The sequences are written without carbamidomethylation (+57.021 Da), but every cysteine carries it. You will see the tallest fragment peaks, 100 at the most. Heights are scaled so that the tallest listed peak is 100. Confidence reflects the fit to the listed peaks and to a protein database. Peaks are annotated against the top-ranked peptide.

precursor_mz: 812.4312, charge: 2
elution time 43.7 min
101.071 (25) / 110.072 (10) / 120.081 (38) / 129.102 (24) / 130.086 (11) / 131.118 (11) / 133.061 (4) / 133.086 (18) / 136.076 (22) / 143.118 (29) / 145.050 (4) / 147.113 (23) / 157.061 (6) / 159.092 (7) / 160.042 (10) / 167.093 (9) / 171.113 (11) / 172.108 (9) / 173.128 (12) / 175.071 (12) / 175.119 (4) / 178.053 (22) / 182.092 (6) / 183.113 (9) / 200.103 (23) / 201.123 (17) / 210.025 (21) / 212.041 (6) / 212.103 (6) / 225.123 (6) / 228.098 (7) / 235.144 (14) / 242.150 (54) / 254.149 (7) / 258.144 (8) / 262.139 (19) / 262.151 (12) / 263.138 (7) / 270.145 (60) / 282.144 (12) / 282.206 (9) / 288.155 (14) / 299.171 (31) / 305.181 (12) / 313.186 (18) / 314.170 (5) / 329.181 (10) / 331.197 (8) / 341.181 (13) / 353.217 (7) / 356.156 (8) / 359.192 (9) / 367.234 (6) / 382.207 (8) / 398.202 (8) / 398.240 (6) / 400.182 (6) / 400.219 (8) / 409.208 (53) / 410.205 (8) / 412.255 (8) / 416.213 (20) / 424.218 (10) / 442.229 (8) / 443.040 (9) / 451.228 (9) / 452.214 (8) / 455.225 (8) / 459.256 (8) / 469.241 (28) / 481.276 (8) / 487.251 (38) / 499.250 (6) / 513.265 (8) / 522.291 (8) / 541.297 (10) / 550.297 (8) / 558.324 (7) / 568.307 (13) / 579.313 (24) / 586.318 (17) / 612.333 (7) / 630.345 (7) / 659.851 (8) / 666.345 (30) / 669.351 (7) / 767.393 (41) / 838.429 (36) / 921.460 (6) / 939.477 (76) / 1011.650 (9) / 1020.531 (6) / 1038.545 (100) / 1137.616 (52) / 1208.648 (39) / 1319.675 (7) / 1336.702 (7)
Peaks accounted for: y1 +K = 147.113; y2 +D = 262.139; y3 +F = 409.208; y4 +I = 522.291; y5 +G = 579.313; y6 +S = 666.345; y7 +T = 767.393; y8 +A = 838.429; y9 +T = 939.477; y10 +V = 1038.545; y11 +V = 1137.616; y12 +A = 1208.648; y13 +Q = 1336.702; b2 +SS = 175.071; b3 +I = 288.155; b4 +Q = 416.213; b5 +A = 487.251; b6 +V = 586.318; y1-H2O = 129.102; y1-NH3 = 130.086; y9-H2O = 921.460; y10-H2O = 1020.531; y13-NH3 = 1319.675; y13-H2O^2 = 659.851; b2-H2O = 157.061; b3-H2O = 270.145; b4-H2O = 398.202; b5-H2O = 469.241; b6-H2O = 568.307; a5 = 459.256; a6 = 558.324; internal-AV-CO = 143.118; internal-AV = 171.113; internal-QA-CO = 172.108; internal-SI-CO = 173.128; internal-SI-H2O = 183.113; internal-QA = 200.103; internal-SI = 201.123; internal-IQ = 242.150; internal-SGI = 258.144; internal-QAV = 299.171; internal-IQA = 313.186; internal-SIQ = 329.181; internal-TSGI = 359.192; internal-QAVV = 398.240; internal-SIQA = 400.219; internal-IQAV = 412.255; immonium Q = 101.071; immonium F = 120.081
Best candidate: SSIQAVVTATSGIFDK [99%]
PTMs: none
Formula: C71H118N18O25
Calculated monoisotopic mass: 1622.8516 Da
Backbone bonds with an ion: 14 of 15
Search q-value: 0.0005
Observed mass: 1622.848 Da

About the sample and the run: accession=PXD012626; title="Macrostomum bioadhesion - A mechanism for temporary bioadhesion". Sampled organism(s): Macrostomum lignano. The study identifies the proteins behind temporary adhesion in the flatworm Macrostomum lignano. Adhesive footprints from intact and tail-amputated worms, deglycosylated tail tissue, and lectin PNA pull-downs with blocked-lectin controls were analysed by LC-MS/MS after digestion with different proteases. Conditions of this sample: strain: DV1; material: adhesive footprints. Proteins were cut into peptides with trypsin. Instrument = Q Exactive; fragmentation = HCD.